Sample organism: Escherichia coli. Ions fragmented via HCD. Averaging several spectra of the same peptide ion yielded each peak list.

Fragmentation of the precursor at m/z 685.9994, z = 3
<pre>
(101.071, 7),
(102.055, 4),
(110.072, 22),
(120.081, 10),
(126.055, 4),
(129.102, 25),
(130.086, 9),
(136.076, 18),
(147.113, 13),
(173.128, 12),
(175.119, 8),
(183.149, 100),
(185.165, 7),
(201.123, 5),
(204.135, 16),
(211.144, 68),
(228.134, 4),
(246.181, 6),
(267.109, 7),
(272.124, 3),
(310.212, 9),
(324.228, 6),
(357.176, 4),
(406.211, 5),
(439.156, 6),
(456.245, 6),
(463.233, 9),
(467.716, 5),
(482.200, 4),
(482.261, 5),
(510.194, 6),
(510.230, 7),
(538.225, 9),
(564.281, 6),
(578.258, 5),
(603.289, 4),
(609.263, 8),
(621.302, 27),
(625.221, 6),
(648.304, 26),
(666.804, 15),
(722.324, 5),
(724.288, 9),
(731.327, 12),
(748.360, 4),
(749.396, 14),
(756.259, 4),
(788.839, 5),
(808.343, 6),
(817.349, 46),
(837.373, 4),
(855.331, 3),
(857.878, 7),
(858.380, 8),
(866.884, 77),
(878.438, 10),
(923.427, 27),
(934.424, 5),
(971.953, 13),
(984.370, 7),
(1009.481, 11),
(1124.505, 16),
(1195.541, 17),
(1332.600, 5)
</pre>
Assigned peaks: 147.113 y1 +K | 246.181 y2 +V | 406.211 y3 +C[Carbamidomethyl] | 463.233 y4 +G | 564.281 y5 +T | 621.302 y6 +G | 749.396 y7 +K | 878.438 y8 +E | 1009.481 y9 +M | 1124.505 y10 +D | 1195.541 y11 +A | 1332.600 y12 +H | 666.804 y12²⁺ | 731.327 y13²⁺ +E | 788.839 y14²⁺ +D | 817.349 y15²⁺ +G | 866.884 y16²⁺ +V | 578.258 y16³⁺ | 923.427 y17²⁺ +I | 971.953 y18²⁺ +P | 648.304 y18³⁺ | 211.144 b2 +IP | 324.228 b3 +I | 129.102 y1-H2O | 130.086 y1-NH3 | 603.289 y6-H2O | 722.324 y13-H2O²⁺ | 808.343 y15-H2O²⁺ | 857.878 y16-H2O²⁺ | 183.149 a2 | 267.109 int. EH | 272.124 int. VGD | 310.212 int. PIV | 439.156 int. GDEH | 482.261 int. PIVGD | 102.055 Imm-E | 110.072 Imm-H | 858.380 y16-H2O²⁺ M+1
Peptide call: IPIVGDEHADMEKGTGC[Carbamidomethyl]VK (prob. 99%)
Chemical formula: C86H142N24O30S2 | Monoisotopic mass: 2054.9765 Da | Explained intensity: 78% | Backbone bonds with an ion: 18 of 18 | Taxon: Escherichia coli | Residues whose order the peaks leave open: none